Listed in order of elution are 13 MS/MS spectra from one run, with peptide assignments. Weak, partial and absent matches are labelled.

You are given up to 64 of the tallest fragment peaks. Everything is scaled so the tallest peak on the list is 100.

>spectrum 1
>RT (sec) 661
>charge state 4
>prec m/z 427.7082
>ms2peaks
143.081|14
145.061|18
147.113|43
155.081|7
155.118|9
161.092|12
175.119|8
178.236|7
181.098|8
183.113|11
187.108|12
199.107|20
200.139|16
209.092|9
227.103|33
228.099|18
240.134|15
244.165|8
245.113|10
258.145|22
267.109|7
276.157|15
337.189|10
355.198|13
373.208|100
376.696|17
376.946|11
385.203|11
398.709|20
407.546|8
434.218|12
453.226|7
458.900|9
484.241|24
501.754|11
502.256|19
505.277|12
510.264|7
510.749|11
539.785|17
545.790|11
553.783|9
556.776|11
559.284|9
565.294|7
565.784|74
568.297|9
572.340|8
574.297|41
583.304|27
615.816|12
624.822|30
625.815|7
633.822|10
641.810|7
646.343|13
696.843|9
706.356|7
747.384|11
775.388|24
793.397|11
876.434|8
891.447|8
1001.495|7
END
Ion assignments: 147.11 y1+ +K, 276.16 y2+ +E, 373.21 y3+ +P, 187.11 y3++, 502.26 y4+ +E, 376.70 y6++ +LH, 505.28 y8++ +TR, 337.19 y8+++, 200.14 b2+ +AK, 258.15 y2-H2O+, 355.20 y3-H2O+, 484.24 y4-H2O+, 539.79 y9-H3PO4++, 583.30 y10-H3PO4++, 633.82 y11-H3PO4++, 183.11 b2-NH3+, 240.13 b3-NH3+
Likeliest peptide: AKGSTSS(ph)TRLHEPEK - fairly high, 85%; alternatively AKGSTSST(ph)RLHEPEK - very low, 5%; alternatively AKGSTS(ph)STRLHEPEK - very low, 5%
Too few site-determining ions to place the modification firmly.
Molecular formula: C67H115N22O28P

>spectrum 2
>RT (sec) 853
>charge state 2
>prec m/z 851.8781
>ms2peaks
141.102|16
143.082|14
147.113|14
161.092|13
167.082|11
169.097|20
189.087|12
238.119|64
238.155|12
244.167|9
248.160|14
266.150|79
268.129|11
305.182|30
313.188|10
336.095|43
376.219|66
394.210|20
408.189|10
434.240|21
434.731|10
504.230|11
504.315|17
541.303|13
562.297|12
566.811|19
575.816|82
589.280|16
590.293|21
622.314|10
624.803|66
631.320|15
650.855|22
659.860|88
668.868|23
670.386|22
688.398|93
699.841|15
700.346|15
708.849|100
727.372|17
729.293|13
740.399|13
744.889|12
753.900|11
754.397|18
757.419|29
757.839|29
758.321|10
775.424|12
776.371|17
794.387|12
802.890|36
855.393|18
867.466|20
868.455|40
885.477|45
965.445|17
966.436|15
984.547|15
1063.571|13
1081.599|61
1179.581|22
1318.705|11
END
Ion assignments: 147.11 y1+ +K, 248.16 y2+ +T, 305.18 y3+ +G, 376.22 y4+ +A, 504.32 y5+ +K, 688.40 y7+ +PS, 855.39 y8+ +S(ph), 1179.58 y11+ +PVQ, 590.29 y11++, 757.84 y14++ +PAS(ph), 189.09 b2+ +ST, 670.39 y7-H2O+, 757.42 y8-H3PO4+, 885.48 y9-H3PO4+, 965.45 y9-H2O+, 966.44 y9-NH3+, 984.55 y10-H3PO4+, 1081.60 y11-H3PO4+, 541.30 y11-H3PO4++, 624.80 y12-H3PO4++, 708.85 y14-H3PO4++, 268.13 b3-H2O+, 622.31 b7-H3PO4+, 161.09 a2+, 802.89 precursor-H3PO4++, 141.10 internal PA-CO, 169.10 internal PA, 313.19 internal PSK, 336.10 internal PAS(ph)
Likeliest peptide: STPAS(ph)PVQS(ph)PSKAGTK - high, 98%
Molecular formula: C65H113N19O30P2

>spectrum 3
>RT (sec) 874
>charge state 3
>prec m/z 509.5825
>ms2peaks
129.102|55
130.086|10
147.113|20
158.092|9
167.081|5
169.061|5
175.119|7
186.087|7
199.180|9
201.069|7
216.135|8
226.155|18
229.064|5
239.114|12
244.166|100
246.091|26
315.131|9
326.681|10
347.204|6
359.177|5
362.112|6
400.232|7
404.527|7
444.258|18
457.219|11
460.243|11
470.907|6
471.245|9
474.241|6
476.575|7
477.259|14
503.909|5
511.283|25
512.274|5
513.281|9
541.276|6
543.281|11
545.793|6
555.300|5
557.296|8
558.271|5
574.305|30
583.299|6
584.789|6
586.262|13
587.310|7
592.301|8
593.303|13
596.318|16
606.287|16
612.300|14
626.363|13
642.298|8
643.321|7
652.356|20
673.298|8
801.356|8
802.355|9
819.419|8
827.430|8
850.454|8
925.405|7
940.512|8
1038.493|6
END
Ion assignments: 147.11 y1+ +K, 244.17 y2+ +P, 460.24 y4+ +TD, 541.28 y9++, 584.79 y10++ +S, 246.09 b2+ +MN, 359.18 b3+ +L, 574.31 b5+ +SK, 642.30 b11++, 129.10 y1-H2O+, 130.09 y1-NH3+, 226.16 y2-H2O+, 229.06 b2-NH3+, 643.32 b6-H3PO4+, 593.30 b11-H3PO4++, 503.91 precursor-NH3+++, 543.28 internal PTKTD
Likeliest peptide: MNLSKS(ph)PTKTDPK - fairly high, 90%
Molecular formula: C61H108N17O24PS

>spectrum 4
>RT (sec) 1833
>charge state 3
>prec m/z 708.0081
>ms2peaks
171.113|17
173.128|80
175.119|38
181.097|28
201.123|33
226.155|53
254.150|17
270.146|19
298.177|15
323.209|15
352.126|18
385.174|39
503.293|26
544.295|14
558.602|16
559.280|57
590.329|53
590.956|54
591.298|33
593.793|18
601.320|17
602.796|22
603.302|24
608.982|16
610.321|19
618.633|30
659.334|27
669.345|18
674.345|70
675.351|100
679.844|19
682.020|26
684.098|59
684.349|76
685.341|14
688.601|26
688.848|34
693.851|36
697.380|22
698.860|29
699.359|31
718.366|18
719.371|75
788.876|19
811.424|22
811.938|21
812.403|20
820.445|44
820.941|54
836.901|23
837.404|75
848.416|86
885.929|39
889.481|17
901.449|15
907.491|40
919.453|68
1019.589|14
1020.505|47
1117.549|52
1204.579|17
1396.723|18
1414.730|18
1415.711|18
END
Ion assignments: 175.12 y1+ +R, 503.29 y4+ +AKE, 590.33 y5+ +S, 719.37 y6+ +E, 848.42 y7+ +E, 919.45 y8+ +A, 1020.51 y9+ +T, 1117.55 y10+ +P, 559.28 y10++, 1204.58 y11+ +S, 602.80 y11++, 659.33 y12++ +L, 1414.73 y13+ +P, 820.45 y15++ +PK, 201.12 b2+ +SL, 901.45 y8-H2O+, 593.79 y11-H2O++, 1396.72 y13-H2O+, 698.86 y13-H2O++, 699.36 y13-NH3++, 811.42 y15-H2O++, 811.94 y15-NH3++, 270.15 b3-H3PO4+, 385.17 b4-H3PO4+, 610.32 b6-H3PO4+, 907.49 b9-H3PO4+, 173.13 a2+, 675.35 precursor-H3PO4+++, 226.16 internal PK, 298.18 internal PLS, 323.21 internal PKP, 603.30 y11++ isotope, 820.94 y15++ isotope
Likeliest peptide: SLS(ph)DPKPLSPTAEESAKER - medium, 80%; alternatively S(ph)LSDPKPLSPTAEESAKER - very low, 15%
Too few site-determining ions to place the modification firmly.

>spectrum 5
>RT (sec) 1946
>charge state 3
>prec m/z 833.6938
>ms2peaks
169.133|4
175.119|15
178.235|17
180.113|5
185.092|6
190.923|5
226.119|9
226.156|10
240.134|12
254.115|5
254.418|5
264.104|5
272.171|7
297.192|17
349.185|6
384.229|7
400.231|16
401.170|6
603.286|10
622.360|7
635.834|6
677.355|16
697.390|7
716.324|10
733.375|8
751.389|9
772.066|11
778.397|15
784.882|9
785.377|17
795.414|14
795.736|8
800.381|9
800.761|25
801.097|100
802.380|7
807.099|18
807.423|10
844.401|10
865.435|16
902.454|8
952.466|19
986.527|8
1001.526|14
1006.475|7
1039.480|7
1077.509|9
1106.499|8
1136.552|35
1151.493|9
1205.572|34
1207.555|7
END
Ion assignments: 175.12 y1+ +R, 349.19 y3+ +SS, 677.36 y7+, 778.40 y8+ +T, 865.44 y9+ +S, 952.47 y10+ +S, 1136.55 y12+ +PS, 716.32 y14++ +KS(ph), 1205.57 y13-H3PO4+, 603.29 y13-H3PO4++, 751.39 y16-H3PO4++, 1006.48 y20-H3PO4++, 297.19 internal PAK
Likeliest peptide: SNSTETLS(ph)PAKS(ph)PSSSTGSIASSR - low, 60%; alternatively SNSTET(ph)LSPAKS(ph)PSSSTGSIASSR - very low, 10%; alternatively S(ph)NSTETLSPAKS(ph)PSSSTGSIASSR - very low, 5%; alternatively SNS(ph)TETLSPAKS(ph)PSSSTGSIASSR - very low, 5%
Too few site-determining ions to place the modification firmly.

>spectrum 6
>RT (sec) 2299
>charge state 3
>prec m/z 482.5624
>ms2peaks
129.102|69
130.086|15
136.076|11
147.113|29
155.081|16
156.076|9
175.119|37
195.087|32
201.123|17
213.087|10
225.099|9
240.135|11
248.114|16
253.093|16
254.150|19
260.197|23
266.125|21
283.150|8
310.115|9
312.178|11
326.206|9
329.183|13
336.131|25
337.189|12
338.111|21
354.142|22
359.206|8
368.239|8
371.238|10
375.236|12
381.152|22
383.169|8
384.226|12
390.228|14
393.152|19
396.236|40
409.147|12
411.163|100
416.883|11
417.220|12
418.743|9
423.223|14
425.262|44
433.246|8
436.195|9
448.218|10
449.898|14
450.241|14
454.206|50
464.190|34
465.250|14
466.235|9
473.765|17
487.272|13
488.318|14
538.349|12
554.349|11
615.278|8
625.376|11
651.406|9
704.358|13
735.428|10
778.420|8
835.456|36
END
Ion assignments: 175.12 y1+ +R, 375.24 y3+ +SL, 488.32 y4+ +L, 625.38 y5+ +H, 390.23 y7++ +PG, 418.74 y8++ +G, 487.27 y9++ +H, 449.90 precursor-H3PO4+++
Likeliest peptide: TGS(ph)FHGPGHLSLR - low, 45%; alternatively T(ph)GSFHGPGHLSLR - low, 45%
Too few site-determining ions to place the modification firmly.

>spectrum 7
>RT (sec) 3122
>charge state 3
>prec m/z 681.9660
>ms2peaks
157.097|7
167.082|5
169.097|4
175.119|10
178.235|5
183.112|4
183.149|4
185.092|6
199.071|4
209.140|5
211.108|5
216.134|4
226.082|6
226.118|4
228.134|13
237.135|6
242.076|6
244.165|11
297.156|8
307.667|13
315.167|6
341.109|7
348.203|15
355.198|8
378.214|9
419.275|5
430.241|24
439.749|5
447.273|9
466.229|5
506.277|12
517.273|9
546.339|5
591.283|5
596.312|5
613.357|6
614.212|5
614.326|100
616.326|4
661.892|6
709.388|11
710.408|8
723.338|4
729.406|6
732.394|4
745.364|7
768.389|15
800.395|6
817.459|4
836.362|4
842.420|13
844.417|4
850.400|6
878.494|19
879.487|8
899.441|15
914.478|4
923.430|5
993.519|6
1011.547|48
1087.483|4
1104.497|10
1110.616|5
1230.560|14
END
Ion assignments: 175.12 y1+ +R, 430.24 y4+ +PSA, 517.27 y5+ +S, 614.33 y6+ +P, 307.67 y6++, 745.36 y7+ +M, 842.42 y8+ +P, 899.44 y9+ +G, 228.13 b2+ +IN, 315.17 b3+ +S, 596.31 y6-H2O+, 1230.56 y12-H3PO4+, 211.11 b2-NH3+, 297.16 b3-H2O+, 1104.50 b11-H3PO4+, 157.10 internal PS-CO, 167.08 internal PS-H2O, 185.09 internal PS
Likeliest peptide: INSVSSQFS(ph)DGPMPSPSAR - fairly high, 95%
Molecular formula: C82H131N24O33PS

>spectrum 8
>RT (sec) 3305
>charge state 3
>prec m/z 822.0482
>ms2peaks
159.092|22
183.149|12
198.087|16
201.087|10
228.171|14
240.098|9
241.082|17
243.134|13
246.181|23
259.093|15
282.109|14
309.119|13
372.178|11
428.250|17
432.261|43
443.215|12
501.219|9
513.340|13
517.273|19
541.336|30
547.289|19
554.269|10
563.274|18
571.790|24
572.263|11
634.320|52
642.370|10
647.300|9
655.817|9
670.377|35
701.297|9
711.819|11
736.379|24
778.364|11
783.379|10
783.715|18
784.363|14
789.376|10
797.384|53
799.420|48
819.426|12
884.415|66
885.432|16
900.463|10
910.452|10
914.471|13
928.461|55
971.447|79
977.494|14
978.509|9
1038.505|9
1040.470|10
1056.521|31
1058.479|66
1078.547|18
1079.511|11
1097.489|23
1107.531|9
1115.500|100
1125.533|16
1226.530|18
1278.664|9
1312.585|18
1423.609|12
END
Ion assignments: 517.27 y5+, 819.43 y8+ +SSK, 977.49 y10+ +SA, 1078.55 y11+ +T, 1278.66 y13+ +SL, 885.43 y17++, 789.38 precursor-H3PO4+++
Likeliest peptide: TTS(ph)PDLFESQSLTSASSKPSSAR - low, 45%; alternatively T(ph)TSPDLFESQSLTSASSKPSSAR - very low, 30%; alternatively TT(ph)SPDLFESQSLTSASSKPSSAR - very low, 15%
Too few site-determining ions to place the modification firmly.

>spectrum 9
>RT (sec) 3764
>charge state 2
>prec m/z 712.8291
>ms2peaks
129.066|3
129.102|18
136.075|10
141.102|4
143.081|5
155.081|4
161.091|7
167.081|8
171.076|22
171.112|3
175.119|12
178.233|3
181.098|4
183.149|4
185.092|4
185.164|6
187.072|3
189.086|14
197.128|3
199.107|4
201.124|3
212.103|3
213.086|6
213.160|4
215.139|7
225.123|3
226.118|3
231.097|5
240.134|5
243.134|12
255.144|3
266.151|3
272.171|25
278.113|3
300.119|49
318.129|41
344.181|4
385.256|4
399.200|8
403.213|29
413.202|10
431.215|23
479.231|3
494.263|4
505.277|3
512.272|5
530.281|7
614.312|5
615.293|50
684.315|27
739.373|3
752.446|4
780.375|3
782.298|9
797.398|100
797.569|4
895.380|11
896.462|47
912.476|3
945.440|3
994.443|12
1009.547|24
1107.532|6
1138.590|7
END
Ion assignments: 175.12 y1+ +R, 272.17 y2+ +P, 403.21 y3+ +M, 615.29 y5+ +PD, 782.30 y6+ +S(ph), 895.38 y7+ +L, 994.44 y8+ +V, 1107.53 y9+ +L, 189.09 b2+ +ST, 318.13 b3+ +E, 431.22 b4+ +L, 530.28 b5+ +V, 255.14 y2-NH3+, 684.32 y6-H3PO4+, 797.40 y7-H3PO4+, 399.20 y7-H3PO4++, 896.46 y8-H3PO4+, 1009.55 y9-H3PO4+, 505.28 y9-H3PO4++, 1138.59 y10-H3PO4+, 171.08 b2-H2O+, 300.12 b3-H2O+, 413.20 b4-H2O+, 512.27 b5-H2O+, 161.09 a2+, 185.09 internal PD-CO, 185.16 internal LV-CO, 213.09 internal PD, 213.16 internal LV, 215.14 internal EL-CO, 225.12 internal EL-H2O, 231.10 internal TE, 243.13 internal EL, 344.18 internal TEL
Likeliest peptide: STELVLS(ph)PDMPR - high, 99%
Molecular formula: C57H98N15O23PS

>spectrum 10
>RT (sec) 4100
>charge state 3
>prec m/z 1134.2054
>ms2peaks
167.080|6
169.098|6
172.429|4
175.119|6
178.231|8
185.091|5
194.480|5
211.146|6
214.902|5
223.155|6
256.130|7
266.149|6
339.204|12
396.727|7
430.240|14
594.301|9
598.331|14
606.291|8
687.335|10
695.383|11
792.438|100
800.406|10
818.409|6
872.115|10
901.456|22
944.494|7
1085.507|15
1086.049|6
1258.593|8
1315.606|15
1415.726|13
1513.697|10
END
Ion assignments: 175.12 y1+ +R, 430.24 y4+ +PAS, 598.33 y6+ +PA, 695.38 y7+ +P, 792.44 y8+ +P, 396.73 y8++, 1258.59 y12+, 1513.70 y15+ +PAS, 687.34 b7+, 800.41 b8+ +L, 901.46 b9+ +T, 1315.61 b13+, 1415.73 y15-H3PO4+, 169.10 b2-NH3+, 818.41 b16-H2O++, 167.08 internal PS-H2O, 185.09 internal PS, 211.15 internal PL, 256.13 internal PAS, 266.15 internal PPA, 339.20 internal PLQ
Likeliest peptide: KGTTPSDLTPDDSPLQSFPASPTST(ph)PPPAPASR - very low, 35%; alternatively KGTTPSDLTPDDSPLQSFPASPTS(ph)TPPPAPASR - very low, 20%; alternatively KGTTPSDLTPDDSPLQSFPASPT(ph)STPPPAPASR - very low, 15%; alternatively KGTTPSDLTPDDSPLQSFPAS(ph)PTSTPPPAPASR - very low, 10%
Too few site-determining ions to place the modification firmly.

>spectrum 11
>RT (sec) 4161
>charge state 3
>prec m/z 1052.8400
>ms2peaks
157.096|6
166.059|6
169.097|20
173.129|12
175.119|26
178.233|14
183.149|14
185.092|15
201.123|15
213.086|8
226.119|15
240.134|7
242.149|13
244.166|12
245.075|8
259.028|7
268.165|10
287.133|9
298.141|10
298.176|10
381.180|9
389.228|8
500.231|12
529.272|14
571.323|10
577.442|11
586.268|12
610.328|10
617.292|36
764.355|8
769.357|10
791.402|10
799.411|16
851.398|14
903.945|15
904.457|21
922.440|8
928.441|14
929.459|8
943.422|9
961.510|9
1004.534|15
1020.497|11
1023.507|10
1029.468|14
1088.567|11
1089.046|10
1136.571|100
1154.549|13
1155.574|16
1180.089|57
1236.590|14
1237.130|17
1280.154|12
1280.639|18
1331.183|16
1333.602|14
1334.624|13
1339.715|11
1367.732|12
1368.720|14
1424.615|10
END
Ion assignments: 175.12 y1+ +R, 799.41 y7+, 1154.55 y10+ +PEE, 903.95 y16++, 1136.57 y21++, 1180.09 y22++ +S, 1280.15 y24++ +SL, 201.12 b2+ +TV, 586.27 y5-NH3+, 500.23 b5-H3PO4+, 173.13 a2+, 298.14 internal PEA, 298.18 internal LSP
Likeliest peptide: TVS(ph)ETSLSPAPSLPEAAQRPEEPVPEAMR - low, 60%; alternatively TVSET(ph)SLSPAPSLPEAAQRPEEPVPEAMR - very low, 20%
Too few site-determining ions to place the modification firmly.

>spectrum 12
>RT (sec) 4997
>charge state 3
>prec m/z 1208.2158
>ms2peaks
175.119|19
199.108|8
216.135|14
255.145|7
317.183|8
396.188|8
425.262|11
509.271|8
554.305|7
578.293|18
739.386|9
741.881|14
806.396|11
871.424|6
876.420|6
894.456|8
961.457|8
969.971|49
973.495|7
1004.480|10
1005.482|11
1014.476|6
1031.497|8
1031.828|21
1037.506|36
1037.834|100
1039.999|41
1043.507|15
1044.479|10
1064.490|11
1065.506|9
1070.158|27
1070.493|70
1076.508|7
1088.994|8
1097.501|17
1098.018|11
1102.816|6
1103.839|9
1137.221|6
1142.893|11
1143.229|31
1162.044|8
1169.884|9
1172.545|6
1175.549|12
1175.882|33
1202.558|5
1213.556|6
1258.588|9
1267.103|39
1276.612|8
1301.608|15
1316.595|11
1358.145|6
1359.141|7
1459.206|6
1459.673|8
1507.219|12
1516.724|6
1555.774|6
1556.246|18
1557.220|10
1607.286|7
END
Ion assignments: 175.12 y1+ +R, 425.26 y3+ +LH, 554.31 y4+ +E, 1014.48 y8+, 1213.56 y10+ +QA, 741.88 y12++ +LR, 806.40 y13++ +E, 969.97 y16++ +PTE, 1088.99 y18++ +AS(ph), 1102.82 y28+++, 216.14 b2+ +SK, 317.18 b3+ +T, 961.46 y16-NH3++, 1004.48 y17-H3PO4++, 1044.48 y17-H2O++, 1040.00 y18-H3PO4++, 1097.50 y19-H3PO4++, 1162.04 y20-H3PO4++, 1267.10 y22-H3PO4++, 199.11 b2-NH3+, 894.46 b9-H3PO4+, 1175.55 precursor-H3PO4+++, 396.19 internal PPSN, 509.27 internal PPSNL, 1175.88 precursor-H3PO4+++ isotope
Likeliest peptide: SKTPPSNLS(ph)PIEDAS(ph)PTEELRQAAEMEELHR - medium, 75%; alternatively SKTPPS(ph)NLSPIEDAS(ph)PTEELRQAAEMEELHR - very low, 20%
Too few site-determining ions to place the modification firmly.

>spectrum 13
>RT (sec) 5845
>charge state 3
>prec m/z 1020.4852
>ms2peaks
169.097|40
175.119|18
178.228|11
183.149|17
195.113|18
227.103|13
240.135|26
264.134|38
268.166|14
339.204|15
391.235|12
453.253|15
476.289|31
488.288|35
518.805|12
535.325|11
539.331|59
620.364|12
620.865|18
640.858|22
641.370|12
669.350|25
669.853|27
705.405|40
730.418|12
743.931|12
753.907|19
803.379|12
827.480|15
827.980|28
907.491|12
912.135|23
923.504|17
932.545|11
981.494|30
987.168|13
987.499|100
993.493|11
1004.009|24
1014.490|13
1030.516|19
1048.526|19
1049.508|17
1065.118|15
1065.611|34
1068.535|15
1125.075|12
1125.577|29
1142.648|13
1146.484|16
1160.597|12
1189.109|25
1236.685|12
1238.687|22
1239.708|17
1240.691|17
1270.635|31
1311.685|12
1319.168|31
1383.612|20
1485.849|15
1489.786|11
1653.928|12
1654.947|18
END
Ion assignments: 175.12 y1+ +R, 640.86 y11++, 753.91 y13++ +PE, 1004.01 y17++, 1068.54 y18++ +E, 1125.08 y19++ +L, 1160.60 y20++ +A, 1189.11 y21++ +G, 1270.64 y22++ +Y, 1319.17 y23++ +P, 912.14 y24+++ +P, 1489.79 y13-NH3+, 1014.49 precursor-H2O+++, 1125.58 y19++ isotope
Likeliest peptide: ASS(ph)PPYGALEEELEPEPSAFSFLSLRR - low, 60%; alternatively AS(ph)SPPYGALEEELEPEPSAFSFLSLRR - very low, 30%
Too few site-determining ions to place the modification firmly.

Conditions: The sample analysed here came from Mus musculus. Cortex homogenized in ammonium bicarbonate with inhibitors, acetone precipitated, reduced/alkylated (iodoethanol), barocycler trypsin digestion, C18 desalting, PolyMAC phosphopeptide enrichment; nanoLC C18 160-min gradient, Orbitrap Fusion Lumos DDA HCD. The sample: strain: C57; material: sensorimotor cortex homogenate; treatment: monomeric alpha-synuclein (control); time: 3 months post-injection; extract: phosphopeptide enrichment (PolyMAC). The peptides come from proteins digested with trypsin. Acquisition: HCD on Orbitrap Fusion Lumos.